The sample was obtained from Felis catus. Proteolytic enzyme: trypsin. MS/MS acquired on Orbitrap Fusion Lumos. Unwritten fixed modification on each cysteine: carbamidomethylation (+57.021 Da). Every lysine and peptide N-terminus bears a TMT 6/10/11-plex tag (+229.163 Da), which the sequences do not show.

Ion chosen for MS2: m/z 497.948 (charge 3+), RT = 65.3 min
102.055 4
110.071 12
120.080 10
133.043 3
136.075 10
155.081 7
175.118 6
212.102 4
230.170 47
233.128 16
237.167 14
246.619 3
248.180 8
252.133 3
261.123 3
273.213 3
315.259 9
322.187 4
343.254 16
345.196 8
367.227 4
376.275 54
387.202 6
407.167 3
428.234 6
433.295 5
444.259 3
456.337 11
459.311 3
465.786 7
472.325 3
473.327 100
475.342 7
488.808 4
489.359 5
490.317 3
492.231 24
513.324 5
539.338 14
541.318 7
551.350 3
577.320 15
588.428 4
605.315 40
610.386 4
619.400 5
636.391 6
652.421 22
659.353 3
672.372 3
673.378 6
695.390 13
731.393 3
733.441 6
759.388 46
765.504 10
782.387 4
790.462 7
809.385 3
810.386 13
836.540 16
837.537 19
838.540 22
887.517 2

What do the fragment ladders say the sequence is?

The precursor has m/z 497.948 and charge 3+, which gives a neutral mass of 1490.822 Da.

y ions, from the C-terminus, starting at water plus a proton (19.018):
y1 376.275: +357.257 = K(+229.16)
y2 473.327: +97.052 = P
y3 636.391: +163.064 = Y
y4 733.441: +97.050 = P
y5 790.462: +57.021 = G
y6 887.517: +97.055 = P
Intact peptide (MH+) less the final y ion: 604.31 = a gap, left open

b ladder from the N-terminus, baseline proton = 1.007:
b1 345.196: +344.189 = D with the terminal +229.16
b2 492.231: +147.035 = M(+15.99)
b3 605.315: +113.084 = L/I
b5 759.388: +154.073 = a gap that may be G + P (this step gives no order)

Matched peptide: DM[Oxidation]LPGPYPK. Calculated mass: 1490.821 Da. The mass differences alone cannot distinguish L from I.

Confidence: almost certain, 99%
Assigned peaks: [(136.075, "Imm-Y"), (155.081, "internal-PG"), (230.170, "tag ion"), (233.128, "internal-PY-CO"), (237.167, "y2^2"), (252.133, "internal-PGP"), (261.123, "internal-PY"), (345.196, "b1"), (367.227, "y4^2"), (376.275, "y1"), (428.234, "b2-CH4SO"), (444.259, "y6^2"), (473.327, "y2"), (492.231, "b2"), (541.318, "b3-CH4SO"), (577.320, "a3"), (605.315, "b3"), (636.391, "y3"), (695.390, "b5-CH4SO"), (731.393, "a5"), (733.441, "y4"), (759.388, "b5"), (790.462, "y5"), (887.517, "y6")]